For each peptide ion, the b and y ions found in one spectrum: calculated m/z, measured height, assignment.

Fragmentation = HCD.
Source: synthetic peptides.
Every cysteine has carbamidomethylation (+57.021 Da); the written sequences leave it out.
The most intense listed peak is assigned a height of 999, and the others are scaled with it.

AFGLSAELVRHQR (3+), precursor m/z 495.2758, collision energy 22
mz 219.113; int 92; ann b2
mz 276.134; int 40; ann b3
mz 389.218; int 11; ann b4
mz 476.250; int 4; ann b5
mz 504.789; int 26; ann y8 2+
mz 548.305; int 204; ann y9 2+
mz 604.847; int 64; ann y10 2+
mz 633.357; int 999; ann y11 2+
mz 706.891; int 44; ann y12 2+

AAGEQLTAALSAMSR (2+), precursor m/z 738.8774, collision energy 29
mz 143.081; int 66; ann b2
mz 175.119; int 131; ann y1
mz 200.103; int 126; ann b3
mz 262.151; int 54; ann y2
mz 329.146; int 157; ann b4
mz 393.191; int 56; ann y3
mz 454.237; int 37; ann y9 2+
mz 457.204; int 149; ann b5
mz 464.229; int 105; ann y4
mz 551.261; int 302; ann y5
mz 570.288; int 117; ann b6
mz 574.808; int 17; ann y11 2+
mz 664.345; int 309; ann y6
mz 671.336; int 58; ann b7
mz 735.382; int 452; ann y7
mz 742.373; int 25; ann b8
mz 806.419; int 525; ann y8
mz 813.410; int 40; ann b9
mz 907.467; int 999; ann y9
mz 926.494; int 17; ann b10
mz 1020.551; int 462; ann y10
mz 1148.609; int 222; ann y11
mz 1277.652; int 23; ann y12
mz 1334.673; int 46; ann y13

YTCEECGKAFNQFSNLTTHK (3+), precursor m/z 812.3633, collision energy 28
mz 147.113; int 110; ann y1
mz 265.118; int 527; ann b2
mz 284.172; int 232; ann y2
mz 385.219; int 160; ann y3
mz 400.717; int 75; ann y7 2+
mz 425.149; int 143; ann b3
mz 474.251; int 68; ann y8 2+
mz 486.267; int 271; ann y4
mz 538.280; int 55; ann y9 2+
mz 554.192; int 80; ann b4
mz 595.302; int 74; ann y10 2+
mz 599.351; int 90; ann y5
mz 668.836; int 51; ann y11 2+
mz 680.768; int 62; ann b11 2+
mz 683.234; int 87; ann b5
mz 704.354; int 72; ann y12 2+
mz 713.394; int 130; ann y6
mz 768.402; int 96; ann y13 2+
mz 796.913; int 217; ann y14 2+
mz 800.426; int 791; ann y7
mz 876.928; int 487; ann y15 2+
mz 941.449; int 473; ann y16 2+
mz 947.495; int 639; ann y8
mz 1005.971; int 523; ann y17 2+
mz 1075.553; int 143; ann y9
mz 1085.986; int 999; ann y18 2+
mz 1099.418; int 80; ann b9
mz 1136.510; int 204; ann y19 2+
mz 1189.596; int 211; ann y10
mz 1246.487; int 87; ann b10
mz 1336.664; int 67; ann y11
mz 1407.702; int 101; ann y12

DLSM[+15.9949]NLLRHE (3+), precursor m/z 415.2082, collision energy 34
mz 148.060; int 353; ann y1
mz 229.118; int 309; ann b2
mz 277.656; int 36; ann y4 2+
mz 285.119; int 601; ann y2
mz 316.150; int 20; ann b3
mz 334.198; int 96; ann y5 2+
mz 391.219; int 241; ann y6 2+
mz 441.220; int 557; ann y3
mz 464.737; int 249; ann y7 2+
mz 480.253; int 61; ann b8 2+
mz 508.253; int 999; ann y8 2+
mz 554.305; int 756; ann y4
mz 564.795; int 17; ann y9 2+
mz 667.389; int 364; ann y5
mz 781.432; int 648; ann y6
mz 928.467; int 7; ann y7

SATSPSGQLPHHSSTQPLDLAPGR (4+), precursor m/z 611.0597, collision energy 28
mz 159.076; int 259; ann b2
mz 165.100; int 39; ann y3 2+
mz 175.119; int 63; ann y1
mz 200.619; int 23; ann y4 2+
mz 257.161; int 19; ann y5 2+
mz 260.124; int 111; ann b3
mz 329.193; int 390; ann y3
mz 347.156; int 54; ann b4
mz 400.230; int 341; ann y4
mz 419.743; int 449; ann y8 2+
mz 492.567; int 22; ann b15 3+
mz 513.314; int 371; ann y5
mz 531.241; int 16; ann b6
mz 535.253; int 39; ann b16 3+
mz 538.278; int 30; ann y15 3+
mz 605.299; int 62; ann b18 3+
mz 628.341; int 999; ann y6
mz 643.641; int 18; ann b19 3+
mz 689.857; int 23; ann y13 2+
mz 699.027; int 360; ann y20 3+
mz 728.038; int 92; ann y21 3+
mz 738.347; int 72; ann b15 2+
mz 741.425; int 97; ann y7
mz 758.387; int 35; ann y14 2+
mz 761.721; int 27; ann y22 3+
mz 802.377; int 304; ann b16 2+
mz 806.913; int 84; ann y15 2+
mz 829.405; int 26; ann b9
mz 838.478; int 308; ann y8
mz 964.958; int 87; ann b19 2+
mz 999.511; int 54; ann y19 2+
mz 1048.038; int 31; ann y20 2+